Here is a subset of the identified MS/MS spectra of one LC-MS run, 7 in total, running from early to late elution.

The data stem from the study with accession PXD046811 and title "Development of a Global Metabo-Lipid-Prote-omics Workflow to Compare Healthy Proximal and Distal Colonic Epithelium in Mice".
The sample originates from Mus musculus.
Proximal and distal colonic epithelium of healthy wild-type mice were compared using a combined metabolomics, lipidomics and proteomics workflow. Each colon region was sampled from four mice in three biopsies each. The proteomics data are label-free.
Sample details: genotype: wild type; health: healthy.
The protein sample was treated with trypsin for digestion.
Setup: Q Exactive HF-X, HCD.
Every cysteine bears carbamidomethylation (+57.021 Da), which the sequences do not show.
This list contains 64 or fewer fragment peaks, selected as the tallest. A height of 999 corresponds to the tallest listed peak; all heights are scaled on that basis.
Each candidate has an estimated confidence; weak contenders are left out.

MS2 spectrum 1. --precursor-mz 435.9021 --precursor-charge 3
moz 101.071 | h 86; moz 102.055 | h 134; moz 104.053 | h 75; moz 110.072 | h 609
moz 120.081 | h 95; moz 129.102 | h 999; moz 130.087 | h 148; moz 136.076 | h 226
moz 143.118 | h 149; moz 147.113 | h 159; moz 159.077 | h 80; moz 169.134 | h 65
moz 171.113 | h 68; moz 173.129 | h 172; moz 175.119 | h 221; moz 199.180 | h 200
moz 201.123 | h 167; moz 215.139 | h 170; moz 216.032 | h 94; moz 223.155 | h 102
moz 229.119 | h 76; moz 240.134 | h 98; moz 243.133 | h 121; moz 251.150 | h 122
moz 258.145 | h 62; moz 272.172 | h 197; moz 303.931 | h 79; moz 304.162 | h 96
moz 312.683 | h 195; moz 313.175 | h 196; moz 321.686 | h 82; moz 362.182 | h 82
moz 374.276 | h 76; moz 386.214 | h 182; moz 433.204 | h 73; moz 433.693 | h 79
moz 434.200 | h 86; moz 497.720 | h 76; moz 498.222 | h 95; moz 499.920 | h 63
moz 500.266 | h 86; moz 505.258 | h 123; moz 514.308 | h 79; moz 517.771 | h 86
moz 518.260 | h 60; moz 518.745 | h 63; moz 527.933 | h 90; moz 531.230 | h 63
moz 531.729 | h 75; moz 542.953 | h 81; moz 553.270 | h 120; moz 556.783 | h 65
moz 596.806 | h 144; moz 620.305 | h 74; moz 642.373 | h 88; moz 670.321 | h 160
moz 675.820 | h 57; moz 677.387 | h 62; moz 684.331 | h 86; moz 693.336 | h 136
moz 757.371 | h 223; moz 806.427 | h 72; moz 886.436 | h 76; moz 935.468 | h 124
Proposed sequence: LSAVEESTDKKV
Probability correct: 0.90
Next best: n/a
Monoisotopic mass: 1304.6824 Da
Mass error: +1.6 ppm
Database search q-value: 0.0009
Protein match: Mixed lineage kinase domain-like protein (Mlkl, Q9D2Y4)
Observed mass: 1304.684 Da
Peak identities:
  102.055 Imm-E
  173.129 a2
  201.123 b2
  374.276 y3
  517.771 y9^2
  596.806 y11^2
  677.387 y6
  806.427 y7
  935.468 y8

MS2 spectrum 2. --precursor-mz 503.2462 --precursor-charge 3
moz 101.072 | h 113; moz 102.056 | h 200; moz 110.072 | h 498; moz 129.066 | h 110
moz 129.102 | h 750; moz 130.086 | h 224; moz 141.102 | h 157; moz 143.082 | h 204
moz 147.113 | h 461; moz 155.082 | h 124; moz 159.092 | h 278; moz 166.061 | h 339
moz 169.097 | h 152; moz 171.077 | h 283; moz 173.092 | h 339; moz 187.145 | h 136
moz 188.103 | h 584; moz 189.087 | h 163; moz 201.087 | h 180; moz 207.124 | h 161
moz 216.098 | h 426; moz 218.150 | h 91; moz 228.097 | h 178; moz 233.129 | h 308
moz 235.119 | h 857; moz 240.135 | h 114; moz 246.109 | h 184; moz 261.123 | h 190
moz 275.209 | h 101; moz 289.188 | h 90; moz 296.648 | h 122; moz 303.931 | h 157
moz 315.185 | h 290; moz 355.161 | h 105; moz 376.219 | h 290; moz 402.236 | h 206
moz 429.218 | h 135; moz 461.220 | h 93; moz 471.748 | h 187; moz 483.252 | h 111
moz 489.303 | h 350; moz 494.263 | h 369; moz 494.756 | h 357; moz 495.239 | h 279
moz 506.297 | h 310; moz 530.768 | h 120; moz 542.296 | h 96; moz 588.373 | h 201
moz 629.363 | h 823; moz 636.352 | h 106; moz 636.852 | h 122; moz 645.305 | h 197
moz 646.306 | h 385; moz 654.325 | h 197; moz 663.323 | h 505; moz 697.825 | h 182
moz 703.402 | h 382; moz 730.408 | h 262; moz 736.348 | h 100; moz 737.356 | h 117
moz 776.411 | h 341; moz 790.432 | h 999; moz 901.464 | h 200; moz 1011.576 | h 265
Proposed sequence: AETEQQCLCLKK
Probability correct: 0.90
Next best: n/a
Monoisotopic mass: 1506.7170 Da
Mass error: -0.2 ppm
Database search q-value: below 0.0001
Protein match: GRIP and coiled-coil domain-containing protein 2 (Gcc2, Q8CHG3)
Observed mass: 1506.717 Da
Peak identities:
  101.072 Imm-Q
  102.056 Imm-E
  129.102 y1-18
  130.086 y1-17
  147.113 y1
  173.092 a2
  201.087 b2
  275.209 y2
  530.768 y8-17^2
  654.325 y10^2

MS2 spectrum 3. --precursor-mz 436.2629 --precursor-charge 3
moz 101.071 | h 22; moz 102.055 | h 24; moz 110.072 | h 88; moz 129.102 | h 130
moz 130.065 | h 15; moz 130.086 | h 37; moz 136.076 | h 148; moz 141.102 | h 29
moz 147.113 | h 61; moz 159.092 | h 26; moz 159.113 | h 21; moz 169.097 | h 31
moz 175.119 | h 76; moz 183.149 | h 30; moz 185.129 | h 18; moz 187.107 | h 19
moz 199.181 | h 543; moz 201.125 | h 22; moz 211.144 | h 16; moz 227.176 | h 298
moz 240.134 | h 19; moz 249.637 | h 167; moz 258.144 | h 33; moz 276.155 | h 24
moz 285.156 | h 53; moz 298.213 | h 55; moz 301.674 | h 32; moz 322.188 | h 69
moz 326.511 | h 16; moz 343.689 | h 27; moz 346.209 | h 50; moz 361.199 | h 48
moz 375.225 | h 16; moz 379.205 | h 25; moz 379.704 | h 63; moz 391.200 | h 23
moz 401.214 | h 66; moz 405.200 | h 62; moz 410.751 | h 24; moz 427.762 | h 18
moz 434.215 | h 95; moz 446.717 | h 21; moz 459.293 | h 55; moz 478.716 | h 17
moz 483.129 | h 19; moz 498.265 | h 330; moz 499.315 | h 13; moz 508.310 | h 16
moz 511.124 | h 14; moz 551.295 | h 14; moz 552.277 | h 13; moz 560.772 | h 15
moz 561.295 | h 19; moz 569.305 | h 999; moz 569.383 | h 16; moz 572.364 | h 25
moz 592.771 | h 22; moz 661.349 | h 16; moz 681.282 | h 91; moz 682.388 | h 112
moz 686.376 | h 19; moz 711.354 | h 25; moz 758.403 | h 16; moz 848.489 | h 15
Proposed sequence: YKKVESLIAQK
Probability correct: 0.90
Next best: n/a
Monoisotopic mass: 1305.7656 Da
Mass error: +0.9 ppm
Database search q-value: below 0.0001
Protein match: Laminin subunit beta-1 (Lamb1, P02469)
Observed mass: 1305.767 Da
Peak identities:
  101.071 Imm-Q
  102.055 Imm-E
  129.102 y1-18
  130.086 y1-17
  136.076 Imm-Y
  147.113 y1
  258.144 y2-17
  346.209 y3
  459.293 y4
  508.310 y9^2
  572.364 y10^2
  848.489 b7

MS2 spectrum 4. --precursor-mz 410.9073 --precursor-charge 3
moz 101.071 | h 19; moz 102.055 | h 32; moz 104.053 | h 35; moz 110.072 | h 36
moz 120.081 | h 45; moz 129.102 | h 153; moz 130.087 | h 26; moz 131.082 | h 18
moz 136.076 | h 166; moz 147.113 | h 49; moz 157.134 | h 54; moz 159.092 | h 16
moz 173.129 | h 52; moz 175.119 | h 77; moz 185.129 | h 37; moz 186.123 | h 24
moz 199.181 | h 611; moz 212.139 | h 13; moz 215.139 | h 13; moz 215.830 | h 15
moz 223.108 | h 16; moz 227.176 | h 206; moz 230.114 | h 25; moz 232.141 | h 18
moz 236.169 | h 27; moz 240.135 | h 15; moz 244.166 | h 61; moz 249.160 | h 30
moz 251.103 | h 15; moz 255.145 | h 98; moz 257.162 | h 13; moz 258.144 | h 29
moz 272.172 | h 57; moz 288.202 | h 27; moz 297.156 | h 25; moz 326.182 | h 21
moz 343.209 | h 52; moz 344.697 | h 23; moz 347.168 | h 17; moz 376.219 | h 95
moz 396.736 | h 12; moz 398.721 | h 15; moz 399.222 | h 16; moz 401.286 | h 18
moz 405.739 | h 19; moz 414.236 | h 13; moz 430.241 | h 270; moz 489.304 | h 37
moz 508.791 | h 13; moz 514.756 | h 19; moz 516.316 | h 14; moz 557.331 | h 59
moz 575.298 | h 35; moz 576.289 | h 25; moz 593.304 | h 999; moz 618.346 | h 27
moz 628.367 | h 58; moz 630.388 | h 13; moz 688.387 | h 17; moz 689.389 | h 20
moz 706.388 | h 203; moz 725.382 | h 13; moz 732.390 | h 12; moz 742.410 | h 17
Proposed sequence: LKGSINELTQK
Probability correct: 0.90
Next best: n/a
Monoisotopic mass: 1229.6980 Da
Mass error: +1.7 ppm
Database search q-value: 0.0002
Protein match: Early endosome antigen 1 (Eea1, Q8BL66)
Observed mass: 1229.700 Da
Peak identities:
  101.071 Imm-Q
  102.055 Imm-E
  129.102 y1-18
  130.087 y1-17
  147.113 y1
  257.162 y2-18
  258.144 y2-17
  376.219 y3
  414.236 y7-18^2
  489.304 y4
  618.346 y5
  725.382 b7-17
  732.390 y6
  742.410 b7
Further peaks fit a co-eluting peptide: ILYSAPR (2+), giving y1 175.119, b2 227.176, y2 272.172, y3 343.209, y4 430.241, y5 593.304, y6 706.388

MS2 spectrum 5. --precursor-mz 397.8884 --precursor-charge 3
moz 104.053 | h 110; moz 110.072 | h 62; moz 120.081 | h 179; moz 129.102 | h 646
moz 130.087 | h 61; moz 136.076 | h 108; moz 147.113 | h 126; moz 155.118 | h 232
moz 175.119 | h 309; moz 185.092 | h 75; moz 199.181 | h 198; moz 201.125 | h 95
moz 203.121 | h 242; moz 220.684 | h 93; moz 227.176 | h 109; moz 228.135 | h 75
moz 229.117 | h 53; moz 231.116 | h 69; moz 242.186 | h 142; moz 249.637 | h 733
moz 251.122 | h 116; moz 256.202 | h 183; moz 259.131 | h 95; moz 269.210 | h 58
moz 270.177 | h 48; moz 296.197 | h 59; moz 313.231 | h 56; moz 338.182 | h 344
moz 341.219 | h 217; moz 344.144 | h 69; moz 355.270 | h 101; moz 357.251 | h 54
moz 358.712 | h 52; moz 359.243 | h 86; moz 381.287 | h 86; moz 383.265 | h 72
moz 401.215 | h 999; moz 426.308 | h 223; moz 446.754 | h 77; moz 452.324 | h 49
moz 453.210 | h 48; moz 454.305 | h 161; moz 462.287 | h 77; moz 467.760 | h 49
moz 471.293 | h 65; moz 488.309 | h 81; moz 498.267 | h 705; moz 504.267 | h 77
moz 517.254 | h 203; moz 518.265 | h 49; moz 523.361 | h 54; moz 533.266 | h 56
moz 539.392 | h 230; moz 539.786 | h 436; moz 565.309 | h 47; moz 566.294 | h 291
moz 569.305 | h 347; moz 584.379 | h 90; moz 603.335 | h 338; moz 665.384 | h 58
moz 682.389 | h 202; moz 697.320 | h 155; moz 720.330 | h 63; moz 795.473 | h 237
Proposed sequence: IADRVYDIAR
Probability correct: 0.90
Next best: n/a
Monoisotopic mass: 1190.6408 Da
Mass error: +2.2 ppm
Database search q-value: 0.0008
Protein match: Arginine-hydroxylase NDUFAF5, mitochondrial (Ndufaf5, A2APY7)
Observed mass: 1190.643 Da
Peak identities:
  136.076 Imm-Y
  175.119 y1
  359.243 y3
  446.754 y7^2
  504.267 y8^2
  539.786 y9^2

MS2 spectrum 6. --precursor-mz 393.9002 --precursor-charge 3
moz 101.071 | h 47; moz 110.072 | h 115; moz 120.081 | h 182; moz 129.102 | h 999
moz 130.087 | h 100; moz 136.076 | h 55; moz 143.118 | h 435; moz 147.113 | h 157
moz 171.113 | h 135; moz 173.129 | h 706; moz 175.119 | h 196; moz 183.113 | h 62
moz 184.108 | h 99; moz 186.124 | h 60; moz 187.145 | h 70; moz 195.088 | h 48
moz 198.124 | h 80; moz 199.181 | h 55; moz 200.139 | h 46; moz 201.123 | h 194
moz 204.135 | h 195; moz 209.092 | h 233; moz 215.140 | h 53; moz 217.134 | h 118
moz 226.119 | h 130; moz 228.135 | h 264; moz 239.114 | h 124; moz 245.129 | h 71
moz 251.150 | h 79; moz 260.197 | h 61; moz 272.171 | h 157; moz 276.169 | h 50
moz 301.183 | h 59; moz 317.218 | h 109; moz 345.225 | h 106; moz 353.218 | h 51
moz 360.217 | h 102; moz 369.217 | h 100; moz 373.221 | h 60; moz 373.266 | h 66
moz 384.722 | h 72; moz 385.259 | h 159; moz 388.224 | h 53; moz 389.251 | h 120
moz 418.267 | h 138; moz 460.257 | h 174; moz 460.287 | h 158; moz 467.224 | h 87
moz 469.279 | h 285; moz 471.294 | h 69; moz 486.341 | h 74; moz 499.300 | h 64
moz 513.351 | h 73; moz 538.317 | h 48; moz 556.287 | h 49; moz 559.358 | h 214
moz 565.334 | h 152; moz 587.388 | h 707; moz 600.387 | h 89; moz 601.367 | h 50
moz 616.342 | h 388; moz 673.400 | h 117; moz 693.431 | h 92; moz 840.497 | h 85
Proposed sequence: THLDISKLPR
Probability correct: 0.90
Next best: n/a
Monoisotopic mass: 1178.6772 Da
Mass error: +1.4 ppm
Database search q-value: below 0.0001
Protein match: Protein phosphatase 1 regulatory subunit 14D (Ppp1r14d, Q7TT52)
Observed mass: 1178.679 Da
Peak identities:
  110.072 Imm-H
  175.119 y1
  239.114 b2
  272.171 y2
  360.217 y9^3
  385.259 y3
  388.224 parent-17^3
  467.224 b4
  471.294 y8^2
  513.351 y4
  600.387 y5
Further peaks fit a co-eluting peptide: NKPFKFTLGK (3+), giving y1 147.113, y2 204.135, y3 317.218, y4 418.267, y5 565.334, y6 693.431, y7 840.497

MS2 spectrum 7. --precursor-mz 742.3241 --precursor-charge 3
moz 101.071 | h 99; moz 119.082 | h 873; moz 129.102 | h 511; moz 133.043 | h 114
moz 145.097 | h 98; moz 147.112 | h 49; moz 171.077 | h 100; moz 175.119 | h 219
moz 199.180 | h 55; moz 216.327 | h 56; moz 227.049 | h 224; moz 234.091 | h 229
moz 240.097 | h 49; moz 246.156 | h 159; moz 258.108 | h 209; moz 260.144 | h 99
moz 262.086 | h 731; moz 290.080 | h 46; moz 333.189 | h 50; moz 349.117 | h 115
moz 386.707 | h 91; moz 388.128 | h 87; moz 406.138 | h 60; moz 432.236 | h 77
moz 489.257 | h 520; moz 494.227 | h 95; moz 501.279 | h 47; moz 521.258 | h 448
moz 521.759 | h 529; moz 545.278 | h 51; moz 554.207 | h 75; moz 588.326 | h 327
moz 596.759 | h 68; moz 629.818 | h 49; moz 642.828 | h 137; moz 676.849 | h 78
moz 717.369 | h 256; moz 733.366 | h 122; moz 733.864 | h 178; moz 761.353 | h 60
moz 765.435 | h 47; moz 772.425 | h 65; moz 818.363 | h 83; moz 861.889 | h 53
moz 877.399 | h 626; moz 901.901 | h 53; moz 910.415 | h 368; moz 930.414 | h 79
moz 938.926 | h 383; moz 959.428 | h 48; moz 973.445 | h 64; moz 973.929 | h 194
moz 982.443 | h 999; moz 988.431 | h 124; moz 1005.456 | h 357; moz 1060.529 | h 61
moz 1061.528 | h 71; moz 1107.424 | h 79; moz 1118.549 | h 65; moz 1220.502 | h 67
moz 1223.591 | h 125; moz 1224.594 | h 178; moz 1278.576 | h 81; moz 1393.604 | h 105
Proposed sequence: TCSGPSNKDCIQCEVGWAR
Probability correct: 0.99
Next best: n/a
Monoisotopic mass: 2223.9460 Da
Mass error: +2.0 ppm
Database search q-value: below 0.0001
Protein match: Protein disulfide isomerase Creld2 (Creld2, Q9CYA0)
Observed mass: 2223.950 Da
Peak identities:
  101.071 Imm-Q
  133.043 Imm-C(cam)
  175.119 y1
  234.091 a2
  246.156 y2
  262.086 b2
  290.080 internal CE
  349.117 b3
  388.128 b4-18
  406.138 b4
  432.236 y3
  489.257 y4
  494.227 y8-18^2
  554.207 b10^2
  588.326 y5
  717.369 y6
  761.353 y12^2
  818.363 y13^2
  861.889 y14^2
  877.399 y7
  901.901 y15-17^2
  910.415 y15^2
  930.414 y16-17^2
  938.926 y16^2
  973.445 y17-18^2
  973.929 y17-17^2
  982.443 y17^2
  988.431 y8-17
  1005.456 y8
  1107.424 b10
  1118.549 y9
  1220.502 b11
  1278.576 y10
  1393.604 y11